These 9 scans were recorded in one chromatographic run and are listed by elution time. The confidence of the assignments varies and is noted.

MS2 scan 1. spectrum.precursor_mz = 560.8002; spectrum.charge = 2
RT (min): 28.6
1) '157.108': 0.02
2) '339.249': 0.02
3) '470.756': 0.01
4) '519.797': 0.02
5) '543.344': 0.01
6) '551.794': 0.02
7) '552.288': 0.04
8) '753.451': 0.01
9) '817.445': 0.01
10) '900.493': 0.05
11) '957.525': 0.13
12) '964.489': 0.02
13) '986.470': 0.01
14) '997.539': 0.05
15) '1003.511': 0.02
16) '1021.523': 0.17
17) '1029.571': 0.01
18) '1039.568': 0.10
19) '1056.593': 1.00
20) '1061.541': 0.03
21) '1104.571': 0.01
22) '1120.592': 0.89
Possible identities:
#1 RPIM(+15.99)FRGEV (confidence 90%)
Calculated monoisotopic mass: 1119.5859 Da; Error: -0.0 ppm; Intensity explained: 41%; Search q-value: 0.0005
Annotation: 1120.592 is p; 900.493 is y(8)-CH4SO; 552.288 is p-NH3²⁺; 551.794 is p-H2O²⁺; 964.489 is y(8); 1003.511 is b(8); 339.249 is a(3); 986.470 is b(8)-NH3; 817.445 is b(6); 753.451 is b(6)-CH4SO

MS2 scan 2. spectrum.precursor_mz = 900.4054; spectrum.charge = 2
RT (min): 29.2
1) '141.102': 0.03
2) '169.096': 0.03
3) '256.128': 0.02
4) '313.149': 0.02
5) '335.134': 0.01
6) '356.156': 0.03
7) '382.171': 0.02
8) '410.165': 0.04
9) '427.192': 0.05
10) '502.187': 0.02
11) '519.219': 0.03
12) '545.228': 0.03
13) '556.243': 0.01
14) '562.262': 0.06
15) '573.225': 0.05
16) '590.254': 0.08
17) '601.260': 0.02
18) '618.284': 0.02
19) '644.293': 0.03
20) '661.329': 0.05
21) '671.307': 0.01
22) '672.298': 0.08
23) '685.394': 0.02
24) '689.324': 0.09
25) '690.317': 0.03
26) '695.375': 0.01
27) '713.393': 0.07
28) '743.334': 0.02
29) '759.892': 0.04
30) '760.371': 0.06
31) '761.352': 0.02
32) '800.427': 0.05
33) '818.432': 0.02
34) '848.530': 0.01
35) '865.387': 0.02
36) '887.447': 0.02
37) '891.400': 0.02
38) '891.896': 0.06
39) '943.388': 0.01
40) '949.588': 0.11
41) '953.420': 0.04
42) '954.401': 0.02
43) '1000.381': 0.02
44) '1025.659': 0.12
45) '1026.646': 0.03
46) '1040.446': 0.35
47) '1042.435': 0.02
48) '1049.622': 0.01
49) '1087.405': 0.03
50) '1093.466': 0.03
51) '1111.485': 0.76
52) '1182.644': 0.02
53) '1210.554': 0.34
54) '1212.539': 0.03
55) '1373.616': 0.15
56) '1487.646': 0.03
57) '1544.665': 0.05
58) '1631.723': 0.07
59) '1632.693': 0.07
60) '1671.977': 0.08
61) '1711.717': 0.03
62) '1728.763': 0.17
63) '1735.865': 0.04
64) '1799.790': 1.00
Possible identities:
#1 AQSDSTSYISAVGNTNAN (confidence 90%)
Calculated monoisotopic mass: 1798.7969 Da; Error: -0.4 ppm; Intensity explained: 65%; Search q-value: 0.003
Annotation: 1799.790 is p; 1111.485 is b(11); 1040.446 is b(10); 1210.554 is b(12); 1728.763 is y(17); 689.324 is y(7); 590.254 is y(6); 672.298 is y(7)-NH3; 891.896 is p-NH3²⁺; 760.371 is y(8); 573.225 is b(6)-NH3; 953.420 is b(9); 1711.717 is y(17)-NH3; 1093.466 is b(11)-H2O; 743.334 is y(8)-NH3; 891.400 is p-H2O²⁺; 671.307 is y(7)-H2O

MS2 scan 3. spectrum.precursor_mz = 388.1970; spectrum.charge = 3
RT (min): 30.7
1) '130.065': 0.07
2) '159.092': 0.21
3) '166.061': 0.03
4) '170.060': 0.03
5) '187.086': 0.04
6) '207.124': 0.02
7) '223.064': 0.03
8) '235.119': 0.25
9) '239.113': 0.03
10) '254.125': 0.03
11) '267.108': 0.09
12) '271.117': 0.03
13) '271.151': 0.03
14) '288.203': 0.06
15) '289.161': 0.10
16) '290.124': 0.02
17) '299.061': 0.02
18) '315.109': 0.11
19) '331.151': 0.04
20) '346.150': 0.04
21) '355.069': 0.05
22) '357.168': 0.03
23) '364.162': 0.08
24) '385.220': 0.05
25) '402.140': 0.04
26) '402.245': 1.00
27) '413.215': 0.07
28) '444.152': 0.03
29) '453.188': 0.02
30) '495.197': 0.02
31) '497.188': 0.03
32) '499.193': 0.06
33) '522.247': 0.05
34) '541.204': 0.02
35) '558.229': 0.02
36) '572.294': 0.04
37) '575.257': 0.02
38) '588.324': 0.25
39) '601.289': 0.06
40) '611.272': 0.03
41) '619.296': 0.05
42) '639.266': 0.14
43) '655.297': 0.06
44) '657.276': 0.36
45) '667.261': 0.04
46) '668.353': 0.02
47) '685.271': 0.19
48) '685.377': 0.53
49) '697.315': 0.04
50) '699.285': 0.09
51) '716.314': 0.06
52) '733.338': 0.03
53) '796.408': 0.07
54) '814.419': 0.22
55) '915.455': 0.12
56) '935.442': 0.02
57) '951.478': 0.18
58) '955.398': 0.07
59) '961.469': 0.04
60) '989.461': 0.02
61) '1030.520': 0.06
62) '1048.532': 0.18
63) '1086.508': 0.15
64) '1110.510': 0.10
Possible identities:
#1 NPHEPWNRL (confidence 99%)
Calculated monoisotopic mass: 1161.5679 Da; Error: +1.1 ppm; Intensity explained: 57%; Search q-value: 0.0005
Annotation: 402.245 is y(3); 685.377 is y(5); 235.119 is internal PH; 588.324 is y(4); 814.419 is y(6); 159.092 is Imm-W; 951.478 is y(7); 1048.532 is y(8); 267.108 is internal HE; 364.162 is internal PHE; 796.408 is y(6)-H2O; 1030.520 is y(8)-H2O; 288.203 is y(2); 385.220 is y(3)-NH3; 346.150 is internal PHE-H2O; 331.151 is b(3)-H2O; 239.113 is internal HE-CO; 271.151 is internal NR; 668.353 is y(5)-NH3; 558.229 is b(5)-NH3; 207.124 is internal PH-CO; 575.257 is b(5)

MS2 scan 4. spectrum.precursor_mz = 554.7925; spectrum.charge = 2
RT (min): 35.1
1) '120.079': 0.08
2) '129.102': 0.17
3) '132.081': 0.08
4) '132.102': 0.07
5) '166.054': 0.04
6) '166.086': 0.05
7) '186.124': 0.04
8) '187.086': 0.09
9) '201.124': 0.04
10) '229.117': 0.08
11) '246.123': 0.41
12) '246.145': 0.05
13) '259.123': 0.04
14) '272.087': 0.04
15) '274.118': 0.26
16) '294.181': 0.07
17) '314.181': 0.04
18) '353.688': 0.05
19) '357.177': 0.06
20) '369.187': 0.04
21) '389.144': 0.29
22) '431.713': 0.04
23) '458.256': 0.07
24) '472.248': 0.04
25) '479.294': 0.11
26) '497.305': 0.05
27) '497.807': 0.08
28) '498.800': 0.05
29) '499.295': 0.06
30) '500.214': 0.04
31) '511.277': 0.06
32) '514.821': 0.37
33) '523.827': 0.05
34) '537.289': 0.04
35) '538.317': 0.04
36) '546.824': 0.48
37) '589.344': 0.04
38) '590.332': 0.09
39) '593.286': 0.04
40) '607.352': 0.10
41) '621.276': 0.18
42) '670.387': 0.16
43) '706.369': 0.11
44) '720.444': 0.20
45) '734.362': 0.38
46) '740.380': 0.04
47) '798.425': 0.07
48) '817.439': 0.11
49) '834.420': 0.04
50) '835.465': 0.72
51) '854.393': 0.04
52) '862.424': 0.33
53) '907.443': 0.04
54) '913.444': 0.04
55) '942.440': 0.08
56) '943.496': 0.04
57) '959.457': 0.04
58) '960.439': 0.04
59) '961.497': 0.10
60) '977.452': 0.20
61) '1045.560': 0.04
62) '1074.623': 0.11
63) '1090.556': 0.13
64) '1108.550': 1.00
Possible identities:
#1 SWDIQGKKF (confidence 99%)
Calculated monoisotopic mass: 1107.5713 Da; Error: -0.8 ppm; Intensity explained: 32%; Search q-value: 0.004
Annotation: 835.465 is y(7); 246.123 is a(2); 389.144 is b(3); 274.118 is b(2); 720.444 is y(6); 479.294 is y(4); 607.352 is y(5); 590.332 is y(5)-NH3; 120.079 is Imm-F; 294.181 is y(2); 511.277 is y(8)²⁺; 357.177 is internal DIQ; 166.086 is y(1); 314.181 is internal QGK; 472.248 is b(8)²⁺; 943.496 is b(8)

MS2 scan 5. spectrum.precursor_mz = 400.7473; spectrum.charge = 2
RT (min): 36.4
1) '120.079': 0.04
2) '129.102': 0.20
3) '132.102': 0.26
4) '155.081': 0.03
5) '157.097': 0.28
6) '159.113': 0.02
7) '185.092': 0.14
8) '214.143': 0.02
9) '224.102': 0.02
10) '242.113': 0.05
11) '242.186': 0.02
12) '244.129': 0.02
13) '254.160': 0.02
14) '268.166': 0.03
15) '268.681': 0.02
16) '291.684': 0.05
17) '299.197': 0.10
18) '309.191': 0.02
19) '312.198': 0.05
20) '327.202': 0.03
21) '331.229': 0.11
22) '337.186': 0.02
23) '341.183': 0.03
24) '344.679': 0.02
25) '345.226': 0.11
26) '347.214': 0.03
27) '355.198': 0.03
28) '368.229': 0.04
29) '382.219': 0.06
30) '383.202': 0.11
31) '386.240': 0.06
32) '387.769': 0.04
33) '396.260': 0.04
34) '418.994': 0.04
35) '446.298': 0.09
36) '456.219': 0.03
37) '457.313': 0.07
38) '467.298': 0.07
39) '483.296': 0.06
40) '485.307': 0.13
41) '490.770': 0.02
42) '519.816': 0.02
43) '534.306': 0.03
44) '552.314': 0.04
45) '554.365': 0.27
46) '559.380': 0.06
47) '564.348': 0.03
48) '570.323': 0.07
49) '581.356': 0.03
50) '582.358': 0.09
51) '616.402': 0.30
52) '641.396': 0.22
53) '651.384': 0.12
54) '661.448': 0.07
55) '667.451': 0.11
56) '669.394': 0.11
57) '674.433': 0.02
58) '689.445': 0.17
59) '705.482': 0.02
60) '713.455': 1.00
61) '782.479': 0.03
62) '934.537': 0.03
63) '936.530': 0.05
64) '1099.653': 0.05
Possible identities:
#1 SPGLKSVL (confidence 95%)
Calculated monoisotopic mass: 799.4804 Da; Error: -0.4 ppm; Intensity explained: 57%; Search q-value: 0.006
Annotation: 713.455 is y(7); 616.402 is y(6); 157.097 is a(2); 132.102 is y(1); 641.396 is a(7); 185.092 is b(2); 651.384 is b(7)-H2O; 669.394 is b(7); 446.298 is y(4); 582.358 is internal PGLKSV; 570.323 is b(6); 483.296 is b(5); 559.380 is y(5); 386.240 is internal GLKS; 242.113 is b(3); 396.260 is internal PGLK; 552.314 is b(6)-H2O; 268.166 is internal PGL; 327.202 is a(4); 355.198 is b(4); 155.081 is internal PG; 337.186 is b(4)-H2O; 224.102 is b(3)-H2O; 242.186 is internal LK

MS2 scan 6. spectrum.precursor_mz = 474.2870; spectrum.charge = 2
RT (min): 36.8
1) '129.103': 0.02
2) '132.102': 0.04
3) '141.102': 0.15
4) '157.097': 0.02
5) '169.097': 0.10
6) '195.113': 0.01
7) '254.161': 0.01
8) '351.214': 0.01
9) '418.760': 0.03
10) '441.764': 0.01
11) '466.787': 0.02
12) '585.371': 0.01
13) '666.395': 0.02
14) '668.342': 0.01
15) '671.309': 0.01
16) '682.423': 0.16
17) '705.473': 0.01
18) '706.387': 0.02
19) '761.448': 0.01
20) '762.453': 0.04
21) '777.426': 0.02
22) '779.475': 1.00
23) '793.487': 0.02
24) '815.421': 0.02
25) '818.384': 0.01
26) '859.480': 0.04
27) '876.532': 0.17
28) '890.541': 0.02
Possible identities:
#1 APPSKVVHL (confidence 45%)
#2 APPRLPPSL (confidence 40%)
Annotation, assuming the first: 779.475 is y(7); 876.532 is y(8); 682.423 is y(6); 141.102 is a(2); 169.097 is b(2); 762.453 is y(7)-NH3; 132.102 is y(1); 195.113 is internal PP

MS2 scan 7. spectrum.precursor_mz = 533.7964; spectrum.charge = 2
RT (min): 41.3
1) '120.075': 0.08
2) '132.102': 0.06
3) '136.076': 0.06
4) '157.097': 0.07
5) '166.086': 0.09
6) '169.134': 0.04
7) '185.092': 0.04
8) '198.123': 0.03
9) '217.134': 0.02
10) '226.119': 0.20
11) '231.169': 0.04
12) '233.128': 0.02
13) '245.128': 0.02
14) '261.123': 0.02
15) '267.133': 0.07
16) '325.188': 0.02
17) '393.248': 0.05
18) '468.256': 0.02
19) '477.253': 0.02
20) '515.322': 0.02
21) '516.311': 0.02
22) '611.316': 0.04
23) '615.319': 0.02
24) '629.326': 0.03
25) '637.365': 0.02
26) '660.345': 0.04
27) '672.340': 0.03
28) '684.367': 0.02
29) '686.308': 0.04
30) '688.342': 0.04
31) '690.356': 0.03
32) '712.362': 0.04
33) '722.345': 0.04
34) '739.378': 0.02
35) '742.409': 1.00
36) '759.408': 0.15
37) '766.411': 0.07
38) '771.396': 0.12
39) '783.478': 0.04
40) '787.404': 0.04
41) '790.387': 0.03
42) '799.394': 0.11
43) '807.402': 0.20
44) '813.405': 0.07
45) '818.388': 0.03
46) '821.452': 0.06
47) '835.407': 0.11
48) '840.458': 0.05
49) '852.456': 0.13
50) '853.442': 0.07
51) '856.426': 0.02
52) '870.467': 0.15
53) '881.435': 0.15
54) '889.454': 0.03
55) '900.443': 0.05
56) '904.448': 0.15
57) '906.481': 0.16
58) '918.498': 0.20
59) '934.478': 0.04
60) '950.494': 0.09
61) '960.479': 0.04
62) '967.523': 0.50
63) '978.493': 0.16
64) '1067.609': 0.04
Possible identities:
#1 VPQPERLDL (confidence 95%)
Calculated monoisotopic mass: 1065.5819 Da; Error: -3.4 ppm; Intensity explained: 40%; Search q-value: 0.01
Annotation: 742.409 is y(6); 967.523 is y(8); 870.467 is y(7); 852.456 is y(7)-H2O; 950.494 is y(8)-NH3; 853.442 is y(7)-NH3; 132.102 is y(1); 169.134 is a(2); 611.316 is internal PERLD; 690.356 is b(6)-NH3; 325.188 is b(3); 516.311 is y(4); 468.256 is b(8)²⁺
Probable second peptide in the scan: SPDERTLTF/2 at m/z 533.26, with 166.086 is y(1); 185.092 is b(2); 267.133 is y(2); 637.365 is y(5); 686.308 is b(6); 766.411 is y(6); 799.394 is b(7); 881.435 is y(7); 900.443 is b(8); 978.493 is y(8)

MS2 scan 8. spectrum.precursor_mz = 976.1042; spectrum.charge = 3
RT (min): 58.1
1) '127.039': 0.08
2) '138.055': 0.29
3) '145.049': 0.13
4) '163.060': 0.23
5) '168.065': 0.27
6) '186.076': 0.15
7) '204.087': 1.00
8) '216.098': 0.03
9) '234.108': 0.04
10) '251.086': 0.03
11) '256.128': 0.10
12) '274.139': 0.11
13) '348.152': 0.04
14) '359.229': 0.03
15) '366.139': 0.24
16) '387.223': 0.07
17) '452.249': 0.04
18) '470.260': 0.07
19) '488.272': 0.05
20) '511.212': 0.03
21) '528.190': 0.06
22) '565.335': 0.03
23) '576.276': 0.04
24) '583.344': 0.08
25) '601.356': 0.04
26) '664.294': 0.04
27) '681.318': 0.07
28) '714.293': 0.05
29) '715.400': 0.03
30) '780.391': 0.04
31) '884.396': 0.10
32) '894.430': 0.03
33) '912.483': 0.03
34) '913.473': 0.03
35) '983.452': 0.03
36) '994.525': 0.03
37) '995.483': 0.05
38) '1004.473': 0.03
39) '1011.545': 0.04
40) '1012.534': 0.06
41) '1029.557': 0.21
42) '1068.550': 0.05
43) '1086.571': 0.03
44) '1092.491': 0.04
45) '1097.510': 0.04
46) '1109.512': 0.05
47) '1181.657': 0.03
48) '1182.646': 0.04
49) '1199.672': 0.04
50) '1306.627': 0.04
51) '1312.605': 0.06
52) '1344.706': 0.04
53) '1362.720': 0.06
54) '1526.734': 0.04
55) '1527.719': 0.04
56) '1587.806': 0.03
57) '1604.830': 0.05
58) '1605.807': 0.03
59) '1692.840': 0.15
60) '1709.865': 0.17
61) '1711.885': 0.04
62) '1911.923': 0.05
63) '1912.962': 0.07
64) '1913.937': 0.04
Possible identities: not identified

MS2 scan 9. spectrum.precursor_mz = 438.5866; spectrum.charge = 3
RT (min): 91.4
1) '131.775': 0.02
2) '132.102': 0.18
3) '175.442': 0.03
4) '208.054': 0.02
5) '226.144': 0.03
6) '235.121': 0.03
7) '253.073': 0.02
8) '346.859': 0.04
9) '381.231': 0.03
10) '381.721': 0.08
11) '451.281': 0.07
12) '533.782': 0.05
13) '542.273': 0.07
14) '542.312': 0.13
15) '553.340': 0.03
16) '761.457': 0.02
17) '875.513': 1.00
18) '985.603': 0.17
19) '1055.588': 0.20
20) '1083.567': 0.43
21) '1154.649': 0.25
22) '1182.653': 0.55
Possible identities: no peptide assigned

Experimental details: The sample was prepared from Homo sapiens. Experimental condition: strain: C1R.B*07:02; material: B-lymphoblastoid cells; genotype: transfected with HLA-B*07:02; treatment: uninfected; extract: HLA class I peptides immunopurified with W6/32 antibody; fraction: pool 7. Was there a digestion step? No, the peptides were measured without protease treatment. The spectra were recorded on Q Exactive.